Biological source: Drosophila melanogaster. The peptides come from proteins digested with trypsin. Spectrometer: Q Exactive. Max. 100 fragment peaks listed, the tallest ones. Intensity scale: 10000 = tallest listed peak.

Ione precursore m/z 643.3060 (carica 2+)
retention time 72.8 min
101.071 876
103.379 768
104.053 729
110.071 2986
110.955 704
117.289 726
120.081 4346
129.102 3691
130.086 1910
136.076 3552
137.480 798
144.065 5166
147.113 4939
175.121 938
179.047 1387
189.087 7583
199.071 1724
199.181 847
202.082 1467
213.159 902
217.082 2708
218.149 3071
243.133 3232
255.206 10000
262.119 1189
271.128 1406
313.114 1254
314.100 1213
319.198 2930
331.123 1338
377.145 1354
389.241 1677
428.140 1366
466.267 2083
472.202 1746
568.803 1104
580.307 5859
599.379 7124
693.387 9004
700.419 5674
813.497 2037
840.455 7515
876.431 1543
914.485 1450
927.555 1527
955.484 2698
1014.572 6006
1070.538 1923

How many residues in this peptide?
The peptide is 11 residues long.

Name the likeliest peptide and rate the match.
DTNDFLNFTAK (almost certain)

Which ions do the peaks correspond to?
y(6) 693.387, a(2) 189.087, y(7) 840.455, y(5) 580.307, y(1) 147.113, Imm-F 120.081, y(1)-H2O 129.102, y(2) 218.149, y(3) 319.198, b(2) 217.082, y(8) 955.484, y(4) 466.267, y(1)-NH3 130.086, b(2)-H2O 199.071, b(4)-H2O 428.140, int(NDF) 377.145, b(3) 331.123, b(3)-H2O 313.114, b(3)-NH3 314.100, int(NF) 262.119

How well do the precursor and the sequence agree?
Expected m/z 643.3066; deviation -0.9 ppm.

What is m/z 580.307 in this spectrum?
mz=580.307; ion=y(5); description=the last 5 residues (NFTAK), charge 1+